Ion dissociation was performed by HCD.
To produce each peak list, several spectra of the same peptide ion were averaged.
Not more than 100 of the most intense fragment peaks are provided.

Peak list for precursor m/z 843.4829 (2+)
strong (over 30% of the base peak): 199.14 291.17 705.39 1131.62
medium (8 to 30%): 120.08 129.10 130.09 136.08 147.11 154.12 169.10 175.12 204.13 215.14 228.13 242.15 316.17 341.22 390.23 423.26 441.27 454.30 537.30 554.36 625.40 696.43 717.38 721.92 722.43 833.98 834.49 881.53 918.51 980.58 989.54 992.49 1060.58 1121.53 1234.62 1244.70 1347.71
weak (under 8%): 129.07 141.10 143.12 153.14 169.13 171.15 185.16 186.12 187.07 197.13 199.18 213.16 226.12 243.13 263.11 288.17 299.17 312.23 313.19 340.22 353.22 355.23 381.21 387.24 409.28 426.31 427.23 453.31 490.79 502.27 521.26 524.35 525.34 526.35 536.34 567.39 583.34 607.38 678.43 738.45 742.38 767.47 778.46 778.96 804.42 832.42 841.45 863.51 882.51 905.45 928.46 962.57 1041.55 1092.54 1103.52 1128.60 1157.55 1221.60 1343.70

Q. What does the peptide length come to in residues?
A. Residue count: 16.

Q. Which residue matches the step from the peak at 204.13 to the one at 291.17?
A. The match is serine (S): gap 87.04, residue mass 87.03.

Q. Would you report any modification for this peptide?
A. Yes. What should be reported: propionamide on K3.

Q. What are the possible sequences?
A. EIK[+71.0371]IAAANVPAFVSGK
Probability: 99%

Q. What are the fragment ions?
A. 705.39 y7, 291.17 y3, 1131.62 y12, 129.10 y1-18, 120.08 immonium F, 1060.58 y11, 147.11 y1, 215.14 a2, 204.13 y2, 390.23 y4, 834.49 precursor-18(2+), 989.54 y10, 722.43 y14(2+), 1244.70 y13, 316.17 internal PAF, 918.51 y9, 537.30 y5, 130.09 y1-17, 426.31 internal IK[+71.0371]I, 186.12 y2-18, 243.13 b2, 882.51 b8, 778.96 y15(2+), 502.27 internal PAFVS